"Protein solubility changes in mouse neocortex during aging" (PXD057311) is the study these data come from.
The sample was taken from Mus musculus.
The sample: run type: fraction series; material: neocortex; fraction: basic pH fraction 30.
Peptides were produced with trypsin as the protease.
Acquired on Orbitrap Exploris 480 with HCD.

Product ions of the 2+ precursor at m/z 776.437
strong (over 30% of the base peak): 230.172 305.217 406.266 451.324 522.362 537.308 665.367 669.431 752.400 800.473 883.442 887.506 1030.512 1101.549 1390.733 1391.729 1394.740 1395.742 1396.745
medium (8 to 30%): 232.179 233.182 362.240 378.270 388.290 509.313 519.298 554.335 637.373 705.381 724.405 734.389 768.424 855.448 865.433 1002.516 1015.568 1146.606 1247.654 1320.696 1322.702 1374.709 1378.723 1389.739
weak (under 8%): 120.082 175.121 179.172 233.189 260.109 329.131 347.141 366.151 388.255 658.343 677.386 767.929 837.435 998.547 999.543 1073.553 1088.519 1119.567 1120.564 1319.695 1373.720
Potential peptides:
1. [+304.2071]-TMQSMFAK[+304.2071] [0.99]
Modifications: a TMTpro tag on the N-terminus and a TMTpro tag on K8
Molecular formula: C56[13C]14H116N12[15N]4O18S2
Theoretical neutral mass: 1550.8446 Da
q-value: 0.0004
Residues the ladder does not order: none
Labelled peaks:
mz,ion
120.082,imm. F
260.109,internal MQ
305.217,intact tag
329.131,internal MQS-H2O
347.141,internal MQS
366.151,internal SMF
378.270,a1
406.266,b1
451.324,y1
509.313,a2
519.298,b2-H2O
522.362,y2
537.308,b2
637.373,a3
665.367,b3
669.431,y3
724.405,a4
734.389,b4-H2O
752.400,b4
767.929,prec-NH3²⁺
800.473,y4
855.448,a5
865.433,b5-H2O
883.442,b5
887.506,y5
998.547,y6-NH3
999.543,y6-NH3 13C
1002.516,a6
1015.568,y6
1030.512,b6
1073.553,a7
1101.549,b7
1146.606,y7